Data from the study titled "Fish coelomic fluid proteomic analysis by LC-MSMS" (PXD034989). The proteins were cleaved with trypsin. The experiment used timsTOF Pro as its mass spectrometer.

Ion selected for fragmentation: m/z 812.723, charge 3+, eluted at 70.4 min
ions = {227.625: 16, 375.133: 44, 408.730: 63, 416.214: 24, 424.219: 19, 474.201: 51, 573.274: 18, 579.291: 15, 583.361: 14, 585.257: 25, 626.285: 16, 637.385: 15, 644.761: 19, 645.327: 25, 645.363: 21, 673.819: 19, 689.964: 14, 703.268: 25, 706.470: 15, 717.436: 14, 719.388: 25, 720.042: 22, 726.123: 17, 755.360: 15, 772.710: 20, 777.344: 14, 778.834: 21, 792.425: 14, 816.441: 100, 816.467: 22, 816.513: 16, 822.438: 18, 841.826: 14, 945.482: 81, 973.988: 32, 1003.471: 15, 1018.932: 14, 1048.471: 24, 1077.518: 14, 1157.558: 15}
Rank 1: DMQVVM[Oxidation]GGLSLNTEEPTEQTIK (prob. 90%)
Formula: C101H170N26O39S2
Share of listed intensity explained: 49%
Bond coverage: 7 of 21
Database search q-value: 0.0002
Protein: trypsin (habp2, A0A8D0D7H9)
Residues: 439-460
Assignments: y6 at 719.39, y7 at 816.44, y7(2+) at 408.73, y8 at 945.48, y11(2+) at 645.33, b3 at 375.13, b4 at 474.20, b5 at 573.27, y10-H2O at 1157.56, y10-H2O(2+) at 579.29, b6-NH3 at 703.27, int(SLNT) at 416.21